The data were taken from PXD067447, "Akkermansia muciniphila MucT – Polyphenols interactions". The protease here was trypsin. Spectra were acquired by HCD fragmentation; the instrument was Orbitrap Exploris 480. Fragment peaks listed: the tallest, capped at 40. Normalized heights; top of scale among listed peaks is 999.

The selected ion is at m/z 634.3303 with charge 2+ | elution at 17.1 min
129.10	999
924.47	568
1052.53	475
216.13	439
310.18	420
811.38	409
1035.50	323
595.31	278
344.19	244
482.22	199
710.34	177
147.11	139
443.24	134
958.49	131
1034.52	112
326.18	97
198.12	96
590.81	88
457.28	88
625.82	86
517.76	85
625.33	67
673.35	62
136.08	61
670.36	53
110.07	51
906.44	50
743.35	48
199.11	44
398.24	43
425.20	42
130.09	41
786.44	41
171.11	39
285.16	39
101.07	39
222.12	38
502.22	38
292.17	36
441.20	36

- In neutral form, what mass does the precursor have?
  1266.646 Da, the result of (m/z minus 1.00728) times 2.

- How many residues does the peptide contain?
  11 residues.

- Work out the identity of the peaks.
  {"147.11": "y1", "310.18": "y2", "425.20": "y3", "482.22": "y4", "595.31": "y5", "710.34": "y6", "811.38": "y7", "924.47": "y8", "1052.53": "y9", "590.81": "y10++", "216.13": "b2", "344.19": "b3", "457.28": "b4", "673.35": "b6", "786.44": "b7", "958.49": "b9", "129.10": "y1-H2O", "130.09": "y1-NH3", "292.17": "y2-H2O", "1034.52": "y9-H2O", "1035.50": "y9-NH3", "517.76": "y9-H2O++", "198.12": "b2-H2O", "199.11": "b2-NH3", "326.18": "b3-H2O", "625.33": "precursor-H2O++", "625.82": "precursor-NH3++", "171.11": "IG internal", "101.07": "imm(Q)", "136.08": "imm(Y)"}

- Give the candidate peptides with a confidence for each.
  SKQLTDIGDYK
How sure: almost certain

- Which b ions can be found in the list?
  b2, b3, b4, b6, b7 and b9.

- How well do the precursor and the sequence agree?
  Calculated m/z: 634.3301; error: +0.4 ppm.

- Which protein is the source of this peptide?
  DUF4340 domain-containing protein (Amuc_0006, B2UL64), residues 364 to 374.